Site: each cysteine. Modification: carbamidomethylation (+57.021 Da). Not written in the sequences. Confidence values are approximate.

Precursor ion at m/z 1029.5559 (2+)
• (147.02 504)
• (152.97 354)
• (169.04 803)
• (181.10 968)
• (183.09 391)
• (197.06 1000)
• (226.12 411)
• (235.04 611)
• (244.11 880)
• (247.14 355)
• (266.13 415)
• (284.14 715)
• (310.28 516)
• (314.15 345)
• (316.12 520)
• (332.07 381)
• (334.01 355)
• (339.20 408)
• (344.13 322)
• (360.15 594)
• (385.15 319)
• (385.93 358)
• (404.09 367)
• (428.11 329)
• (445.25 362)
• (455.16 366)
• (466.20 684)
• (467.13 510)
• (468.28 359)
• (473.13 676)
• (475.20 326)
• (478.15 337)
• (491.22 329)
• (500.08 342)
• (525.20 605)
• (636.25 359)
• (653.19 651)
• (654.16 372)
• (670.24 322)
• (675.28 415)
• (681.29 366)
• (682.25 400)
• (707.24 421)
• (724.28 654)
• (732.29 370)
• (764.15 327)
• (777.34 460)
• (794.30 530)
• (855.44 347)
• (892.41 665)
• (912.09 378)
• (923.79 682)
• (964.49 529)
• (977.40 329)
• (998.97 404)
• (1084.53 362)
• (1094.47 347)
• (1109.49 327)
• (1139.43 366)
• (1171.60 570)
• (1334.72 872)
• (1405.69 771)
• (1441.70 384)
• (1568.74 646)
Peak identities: nothing assigned
Hits: none found

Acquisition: The protein sample was treated with trypsin for digestion. The data were collected using HCD fragmentation. MS2 resolution: low (0.5 m/z tolerance).